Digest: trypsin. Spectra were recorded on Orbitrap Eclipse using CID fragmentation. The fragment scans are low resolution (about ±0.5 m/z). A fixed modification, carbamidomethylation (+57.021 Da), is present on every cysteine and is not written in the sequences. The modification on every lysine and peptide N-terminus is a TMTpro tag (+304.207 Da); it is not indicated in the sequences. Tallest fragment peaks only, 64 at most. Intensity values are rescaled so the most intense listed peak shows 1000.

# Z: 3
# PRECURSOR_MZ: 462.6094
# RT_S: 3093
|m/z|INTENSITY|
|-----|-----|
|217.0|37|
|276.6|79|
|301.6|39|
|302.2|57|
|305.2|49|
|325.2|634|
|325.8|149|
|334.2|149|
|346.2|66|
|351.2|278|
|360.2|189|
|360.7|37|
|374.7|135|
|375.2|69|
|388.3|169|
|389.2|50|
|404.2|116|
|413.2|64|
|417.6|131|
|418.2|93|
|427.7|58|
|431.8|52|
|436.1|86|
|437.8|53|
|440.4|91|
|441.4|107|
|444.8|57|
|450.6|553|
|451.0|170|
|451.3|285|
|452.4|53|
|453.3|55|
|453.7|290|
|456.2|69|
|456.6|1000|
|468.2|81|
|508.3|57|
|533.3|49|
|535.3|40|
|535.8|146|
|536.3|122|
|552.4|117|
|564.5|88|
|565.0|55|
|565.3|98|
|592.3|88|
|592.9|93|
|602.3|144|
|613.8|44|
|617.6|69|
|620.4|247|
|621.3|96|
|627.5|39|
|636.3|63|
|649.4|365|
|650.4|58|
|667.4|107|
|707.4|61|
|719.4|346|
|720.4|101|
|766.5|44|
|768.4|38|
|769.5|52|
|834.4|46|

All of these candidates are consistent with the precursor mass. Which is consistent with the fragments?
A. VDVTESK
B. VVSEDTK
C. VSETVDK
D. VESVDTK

Option D.

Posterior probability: 99%
Annotation:
y1 451.3
y2 552.4
y3 667.4
y3^2 334.2
y4 766.5
b1 404.2
b2 533.3
b3 620.4
b4 719.4
b4^2 360.2
b5 834.4
b6^2 468.2
y2-17 535.3
y3-18 649.4
b3-18 602.3
b4-18^2 351.2
b5^2 or y5-18^2 418.2
prec-18^3 456.6
y1 isotope 452.4
b3 isotope 621.3
b4 isotope 720.4